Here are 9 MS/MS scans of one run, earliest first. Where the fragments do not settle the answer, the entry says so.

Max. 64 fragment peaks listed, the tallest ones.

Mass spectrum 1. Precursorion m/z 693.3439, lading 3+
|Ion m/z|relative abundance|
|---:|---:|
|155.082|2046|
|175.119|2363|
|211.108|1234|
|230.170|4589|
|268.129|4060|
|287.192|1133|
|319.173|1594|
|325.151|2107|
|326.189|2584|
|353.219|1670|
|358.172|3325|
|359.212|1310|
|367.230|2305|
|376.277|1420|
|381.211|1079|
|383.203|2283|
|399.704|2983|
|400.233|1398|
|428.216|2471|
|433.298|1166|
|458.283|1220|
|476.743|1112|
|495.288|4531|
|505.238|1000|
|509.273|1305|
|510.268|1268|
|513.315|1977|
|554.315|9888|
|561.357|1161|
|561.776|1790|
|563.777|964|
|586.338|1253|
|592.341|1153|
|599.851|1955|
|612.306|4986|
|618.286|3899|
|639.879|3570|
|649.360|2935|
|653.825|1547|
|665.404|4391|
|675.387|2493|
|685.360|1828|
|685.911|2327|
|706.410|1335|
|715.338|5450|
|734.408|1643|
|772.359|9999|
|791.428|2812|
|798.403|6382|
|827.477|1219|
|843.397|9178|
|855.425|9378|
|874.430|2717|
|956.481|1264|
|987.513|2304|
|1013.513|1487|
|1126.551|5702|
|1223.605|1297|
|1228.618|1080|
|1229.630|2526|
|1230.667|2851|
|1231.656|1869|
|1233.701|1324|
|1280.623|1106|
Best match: (+229.16)-GPP(+15.99)GPM(+15.99)GPP(+15.99)GLAGPP(+15.99)GESGR - 0.60 / (+229.16)-GP(+15.99)PGPM(+15.99)GPP(+15.99)GLAGPP(+15.99)GESGR - 0.10
The site of the modification is ambiguous.
Measured neutral mass: 2077.010 Da
Interpreted peaks for the first candidate:
ion	m/z
GP internal	155.082
y1	175.119
PP(+15.99) internal	211.108
tag ion	230.170
PP(+15.99)G internal	268.129
b1	287.192
y3	319.173
GPP(+15.99)G internal	325.151
y7²⁺	358.172
PP(+15.99)GL internal	381.211
y5	505.238
PP(+15.99)GLAG internal	509.273
b4	554.315
y12²⁺	563.777
y13²⁺	612.306
y6	618.286
y7	715.338
b6-CH4SO	734.408
y8	772.359
b7-CH4SO	791.428
b6	798.403
y9	843.397
b7	855.425
y10	956.481
y12	1126.551
y13	1223.605
y14	1280.623

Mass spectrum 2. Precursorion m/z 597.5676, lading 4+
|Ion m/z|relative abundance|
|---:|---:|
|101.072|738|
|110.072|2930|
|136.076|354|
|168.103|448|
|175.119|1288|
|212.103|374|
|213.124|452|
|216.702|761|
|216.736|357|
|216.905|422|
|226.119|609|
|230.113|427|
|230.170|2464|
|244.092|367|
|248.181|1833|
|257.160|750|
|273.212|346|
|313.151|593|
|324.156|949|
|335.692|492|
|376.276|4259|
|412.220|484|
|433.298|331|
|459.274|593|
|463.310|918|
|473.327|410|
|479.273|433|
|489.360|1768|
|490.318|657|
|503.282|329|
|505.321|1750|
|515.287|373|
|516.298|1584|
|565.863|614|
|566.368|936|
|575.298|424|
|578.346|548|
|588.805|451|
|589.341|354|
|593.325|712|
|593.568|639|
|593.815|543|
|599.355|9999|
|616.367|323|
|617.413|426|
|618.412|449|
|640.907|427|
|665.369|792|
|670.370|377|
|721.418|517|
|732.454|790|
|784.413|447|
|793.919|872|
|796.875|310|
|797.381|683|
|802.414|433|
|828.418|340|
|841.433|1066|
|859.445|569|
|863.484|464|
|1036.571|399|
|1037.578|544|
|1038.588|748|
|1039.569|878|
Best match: (+229.16)-ASAGPGGGGPQTQTQMN(+0.98)QLK(+229.16) - 0.85 / (+229.16)-ASAGPGGGGPQTQTQMNQ(+0.98)LK(+229.16) - 0.15
The site of the modification is ambiguous.
Elemental formula: C94[13C]8H169N27[15N]2O34S
Mass error: +4.0 ppm
Bonds covered: 10 of 19
Measured neutral mass: 2386.241 Da
Interpreted peaks for the first candidate:
ion	m/z
immonium Q	101.072
GPG internal	212.103
AGP internal	226.119
tag ion	230.170
a1	273.212
SAGP internal	313.151
y1	376.276
b3	459.274
y2	489.360
b4	516.298
y3	617.413
b6	670.370
y4	732.454
b8	784.413
y12²⁺	802.414
b9	841.433
y14²⁺	859.445
y5	863.484

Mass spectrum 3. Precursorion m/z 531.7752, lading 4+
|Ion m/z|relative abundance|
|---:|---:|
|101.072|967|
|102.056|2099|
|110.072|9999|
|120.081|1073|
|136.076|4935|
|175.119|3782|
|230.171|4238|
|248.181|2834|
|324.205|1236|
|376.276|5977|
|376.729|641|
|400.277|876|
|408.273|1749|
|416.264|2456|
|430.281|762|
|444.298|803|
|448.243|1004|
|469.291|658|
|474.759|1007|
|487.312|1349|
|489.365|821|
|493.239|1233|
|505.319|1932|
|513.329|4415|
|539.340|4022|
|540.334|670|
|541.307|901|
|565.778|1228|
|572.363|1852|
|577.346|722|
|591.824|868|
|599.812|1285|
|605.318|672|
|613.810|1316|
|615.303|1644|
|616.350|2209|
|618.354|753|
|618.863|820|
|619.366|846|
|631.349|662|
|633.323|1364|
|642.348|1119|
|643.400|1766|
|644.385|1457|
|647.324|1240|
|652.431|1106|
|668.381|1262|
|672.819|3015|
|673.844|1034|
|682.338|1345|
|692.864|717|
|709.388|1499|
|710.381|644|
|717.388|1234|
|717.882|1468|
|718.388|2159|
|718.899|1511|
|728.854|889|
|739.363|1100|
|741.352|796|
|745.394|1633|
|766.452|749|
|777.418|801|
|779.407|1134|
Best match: no confident match
Measured neutral mass: 2123.072 Da

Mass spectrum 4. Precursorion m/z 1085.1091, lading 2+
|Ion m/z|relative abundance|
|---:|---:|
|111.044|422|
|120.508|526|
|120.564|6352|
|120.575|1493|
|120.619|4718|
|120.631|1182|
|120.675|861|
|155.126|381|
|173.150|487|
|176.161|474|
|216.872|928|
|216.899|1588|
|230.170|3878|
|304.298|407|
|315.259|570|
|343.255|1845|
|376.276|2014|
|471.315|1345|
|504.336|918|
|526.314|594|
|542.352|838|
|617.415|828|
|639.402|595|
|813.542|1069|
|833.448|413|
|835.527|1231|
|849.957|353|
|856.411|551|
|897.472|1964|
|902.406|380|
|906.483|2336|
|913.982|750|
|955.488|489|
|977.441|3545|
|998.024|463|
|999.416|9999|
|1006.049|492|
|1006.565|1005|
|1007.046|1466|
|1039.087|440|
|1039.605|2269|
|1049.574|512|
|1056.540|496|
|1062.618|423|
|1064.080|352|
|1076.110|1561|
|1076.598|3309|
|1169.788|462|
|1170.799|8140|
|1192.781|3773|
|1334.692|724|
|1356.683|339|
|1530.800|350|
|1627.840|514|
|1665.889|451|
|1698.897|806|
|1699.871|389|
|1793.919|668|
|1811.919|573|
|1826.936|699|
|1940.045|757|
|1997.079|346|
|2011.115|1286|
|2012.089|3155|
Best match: (+229.16)-LQAC(+57.02)C(+57.02)DK(+229.16)PVLQK(+229.16) plus a sodium ion in place of a proton (+21.982 Da), site not determined - 0.90
Measured neutral mass: 2168.204 Da
Interpreted peaks:
ion	m/z
tag ion	230.170
a1	315.259
b1	343.255
y1	376.276
b2	471.315
y2	504.336
b3	542.352
y3	617.415
y5	813.542
b10²⁺	833.448
y10²⁺	849.957
b11²⁺	897.472
y11²⁺	913.982
b6	999.416
p-H2O²⁺	1076.110
p-NH3²⁺	1076.598
y6	1170.799
b7	1356.683
b10	1665.889
y10	1698.897
b11	1793.919
y11	1826.936

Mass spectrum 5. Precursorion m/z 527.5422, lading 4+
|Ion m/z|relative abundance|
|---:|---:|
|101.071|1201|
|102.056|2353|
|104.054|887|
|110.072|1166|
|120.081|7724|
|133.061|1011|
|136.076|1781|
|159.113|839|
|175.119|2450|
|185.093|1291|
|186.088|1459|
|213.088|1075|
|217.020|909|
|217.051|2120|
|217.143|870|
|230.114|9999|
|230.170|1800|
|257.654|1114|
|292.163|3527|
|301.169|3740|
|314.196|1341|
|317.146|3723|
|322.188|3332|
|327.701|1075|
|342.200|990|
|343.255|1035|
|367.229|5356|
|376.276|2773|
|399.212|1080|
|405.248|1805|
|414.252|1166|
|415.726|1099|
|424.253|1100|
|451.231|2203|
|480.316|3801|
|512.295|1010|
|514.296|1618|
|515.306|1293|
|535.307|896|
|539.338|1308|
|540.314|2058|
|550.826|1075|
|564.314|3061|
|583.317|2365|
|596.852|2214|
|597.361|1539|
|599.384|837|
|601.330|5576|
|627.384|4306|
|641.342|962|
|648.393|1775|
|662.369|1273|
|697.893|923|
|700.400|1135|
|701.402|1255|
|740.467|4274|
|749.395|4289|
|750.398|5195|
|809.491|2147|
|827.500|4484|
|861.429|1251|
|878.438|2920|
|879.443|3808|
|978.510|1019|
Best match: (+229.16)-K(+229.16)YEEALMAAEISHR at M+1 - 0.75
Measured neutral mass: 2106.140 Da (M+1 peak)
Interpreted peaks:
ion	m/z
immonium E	102.056
immonium M	104.054
immonium H	110.072
immonium Y	136.076
y1	175.119
tag ion	230.170
b2-NH3²⁺	367.229
y3	399.212
y4	512.295
b5²⁺	540.314
b6²⁺	596.852
y5	641.342
b7²⁺	662.369
b8²⁺	697.893

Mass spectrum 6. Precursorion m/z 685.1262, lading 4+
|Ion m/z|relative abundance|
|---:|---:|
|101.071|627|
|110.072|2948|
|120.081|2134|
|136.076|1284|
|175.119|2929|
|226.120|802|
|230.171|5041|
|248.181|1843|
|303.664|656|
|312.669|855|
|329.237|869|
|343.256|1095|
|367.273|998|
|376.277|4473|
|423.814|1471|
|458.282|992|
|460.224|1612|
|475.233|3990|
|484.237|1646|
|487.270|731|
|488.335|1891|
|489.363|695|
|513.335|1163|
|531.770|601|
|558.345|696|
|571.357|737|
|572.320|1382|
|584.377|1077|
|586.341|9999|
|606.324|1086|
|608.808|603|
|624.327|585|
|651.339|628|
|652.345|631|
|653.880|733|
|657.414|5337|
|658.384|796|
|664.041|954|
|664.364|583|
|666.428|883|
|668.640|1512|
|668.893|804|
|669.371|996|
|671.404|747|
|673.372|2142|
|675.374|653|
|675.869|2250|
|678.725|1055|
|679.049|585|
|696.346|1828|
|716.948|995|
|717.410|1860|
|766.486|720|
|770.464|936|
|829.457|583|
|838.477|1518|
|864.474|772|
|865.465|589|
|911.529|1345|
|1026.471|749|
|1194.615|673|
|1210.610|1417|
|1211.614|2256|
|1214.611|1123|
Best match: (+229.16)-AADHVED(-18.01)LPGALSTLSDLHAHK(+229.16) - 0.20 / (+229.16)-AADHVE(-18.01)DLPGALSTLSDLHAHK(+229.16) - 0.15
The site of the modification is ambiguous.
Measured neutral mass: 2736.476 Da
Interpreted peaks for the first candidate:
ion	m/z
immonium H	110.072
PGA internal	226.120
tag ion	230.171
b4-H2O²⁺	303.664
b4²⁺	312.669
y1	376.277
b7²⁺	475.233
b3	487.270
y2	513.335
b8²⁺	531.770
y3	584.377
b4-H2O	606.324
b10²⁺	608.808
b4	624.327
y10²⁺	669.371
y11-NH3²⁺	717.410
y14-H2O²⁺	829.457
y14²⁺	838.477
y21-NH3²⁺	1210.610

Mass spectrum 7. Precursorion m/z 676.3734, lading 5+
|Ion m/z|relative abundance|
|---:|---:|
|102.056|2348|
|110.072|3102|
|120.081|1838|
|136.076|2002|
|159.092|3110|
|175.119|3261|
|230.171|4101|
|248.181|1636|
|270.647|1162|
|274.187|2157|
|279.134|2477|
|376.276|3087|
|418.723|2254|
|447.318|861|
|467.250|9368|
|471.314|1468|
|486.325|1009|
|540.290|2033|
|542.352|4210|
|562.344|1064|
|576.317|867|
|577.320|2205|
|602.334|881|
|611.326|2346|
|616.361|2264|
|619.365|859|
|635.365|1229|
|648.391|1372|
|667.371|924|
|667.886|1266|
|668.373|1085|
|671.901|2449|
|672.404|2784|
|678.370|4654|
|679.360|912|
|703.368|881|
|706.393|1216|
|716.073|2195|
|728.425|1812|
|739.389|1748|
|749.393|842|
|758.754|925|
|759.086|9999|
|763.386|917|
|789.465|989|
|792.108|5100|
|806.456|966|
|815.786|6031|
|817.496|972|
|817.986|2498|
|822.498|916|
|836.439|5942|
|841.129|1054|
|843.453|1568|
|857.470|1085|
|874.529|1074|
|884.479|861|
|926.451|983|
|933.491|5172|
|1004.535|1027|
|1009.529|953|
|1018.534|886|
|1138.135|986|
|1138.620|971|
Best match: (+229.16)-AAVAWEAGK(+229.16)PLSIEEIEVAPPQAHEVR and a sodium ion in place of a proton (+21.982 Da), position not fixed by the fragments - 0.90
Measured neutral mass: 3376.831 Da
Interpreted peaks:
ion	m/z
immonium E	102.056
immonium H	110.072
immonium W	159.092
y1	175.119
tag ion	230.171
y4²⁺	270.647
y2	274.187
y7²⁺	418.723
y8²⁺	467.250
b3	471.314
AGK(+229.16) internal	486.325
y4	540.290
b4	542.352
y5	611.326
b9²⁺	671.901
b9²⁺ iso1	672.404
y18³⁺	679.360
b5	728.425
y6	739.389
y7	836.439
y21³⁺	841.129
b6	857.470
y8	933.491
y9	1004.535
y18-H2O²⁺	1009.529
y18²⁺	1018.534
b17²⁺	1138.135

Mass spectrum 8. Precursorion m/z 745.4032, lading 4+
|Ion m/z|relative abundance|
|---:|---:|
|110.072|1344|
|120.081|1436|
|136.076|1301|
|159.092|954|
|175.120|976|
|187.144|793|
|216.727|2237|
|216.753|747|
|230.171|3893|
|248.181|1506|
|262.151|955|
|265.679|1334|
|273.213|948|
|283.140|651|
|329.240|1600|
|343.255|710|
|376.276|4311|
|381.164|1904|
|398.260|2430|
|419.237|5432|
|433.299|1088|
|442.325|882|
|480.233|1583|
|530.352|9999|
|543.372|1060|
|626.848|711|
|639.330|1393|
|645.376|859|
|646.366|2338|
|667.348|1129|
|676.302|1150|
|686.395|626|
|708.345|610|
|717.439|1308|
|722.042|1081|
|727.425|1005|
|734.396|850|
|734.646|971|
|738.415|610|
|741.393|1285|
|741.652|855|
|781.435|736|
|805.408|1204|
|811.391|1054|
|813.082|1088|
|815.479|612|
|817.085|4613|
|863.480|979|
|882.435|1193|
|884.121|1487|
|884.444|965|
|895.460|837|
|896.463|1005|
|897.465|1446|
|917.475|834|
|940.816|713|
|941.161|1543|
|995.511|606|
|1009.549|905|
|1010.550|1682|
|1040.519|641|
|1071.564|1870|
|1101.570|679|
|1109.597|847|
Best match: (+229.16)-VLTPTQVMNRPSSISWDGLDPGK(+229.16) and a sodium ion in place of a proton (+21.982 Da), position not fixed by the fragments - 0.40
Measured neutral mass: 2977.584 Da
Interpreted peaks:
ion	m/z
immonium W	159.092
tag ion	230.171
y3²⁺	265.679
b1	329.240
y1	376.276
y6²⁺	419.237
y2	433.299
b2	442.325
y3	530.352
b3	543.372
y13²⁺	805.408
y22³⁺	884.121
b17²⁺	1071.564

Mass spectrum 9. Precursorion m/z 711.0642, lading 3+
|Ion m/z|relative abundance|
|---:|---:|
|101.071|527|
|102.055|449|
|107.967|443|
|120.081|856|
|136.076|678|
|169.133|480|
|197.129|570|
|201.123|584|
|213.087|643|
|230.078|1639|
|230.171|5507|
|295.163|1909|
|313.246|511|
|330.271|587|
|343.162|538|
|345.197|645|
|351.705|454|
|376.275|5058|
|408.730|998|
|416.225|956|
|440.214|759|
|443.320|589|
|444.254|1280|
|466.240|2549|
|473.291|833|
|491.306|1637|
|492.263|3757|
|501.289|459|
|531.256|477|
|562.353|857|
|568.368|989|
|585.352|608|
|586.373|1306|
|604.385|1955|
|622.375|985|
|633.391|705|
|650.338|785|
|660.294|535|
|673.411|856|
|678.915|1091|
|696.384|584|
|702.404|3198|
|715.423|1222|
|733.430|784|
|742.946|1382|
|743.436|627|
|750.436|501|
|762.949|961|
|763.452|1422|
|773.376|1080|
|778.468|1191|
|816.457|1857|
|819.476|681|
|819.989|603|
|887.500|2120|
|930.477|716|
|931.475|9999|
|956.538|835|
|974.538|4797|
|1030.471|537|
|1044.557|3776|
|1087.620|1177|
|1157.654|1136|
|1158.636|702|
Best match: (+229.16)-DFPLNDLLSAT(-18.01)ELDK(+229.16) - 0.70 / (+229.16)-DFPLNDLLS(-18.01)ATELDK(+229.16) - 0.10 / (+229.16)-DFPLNDLLSATE(-18.01)LDK(+229.16) - 0.05
The site of the modification is ambiguous.
Measured neutral mass: 2130.171 Da
Interpreted peaks for the first candidate:
ion	m/z
immonium E	102.055
immonium F	120.081
LS internal	201.123
T(-18.01)E internal	213.087
ND internal	230.078
tag ion	230.171
LND internal	343.162
b1	345.197
y1	376.275
y5²⁺	408.730
PLND internal	440.214
y6²⁺	444.254
y2-H2O	473.291
y2	491.306
b2	492.263
y3-H2O	586.373
y3	604.385
b4	702.404
y4-H2O	715.423
y4	733.430
b5	816.457
y6	887.500
b6	931.475
y7-H2O	956.538
y7	974.538
b7	1044.557
y8	1087.620
b8	1157.654

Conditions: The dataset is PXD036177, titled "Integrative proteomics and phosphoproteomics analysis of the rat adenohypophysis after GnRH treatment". Biological source: Rattus norvegicus. The sample: material: adenohypophysis; multiplexed conditions: negative control and GnRH (gonadorelin) treated. Enzyme used for proteolysis: trypsin. The fragmentation method was HCD, and the measurements were made on Q Exactive HF.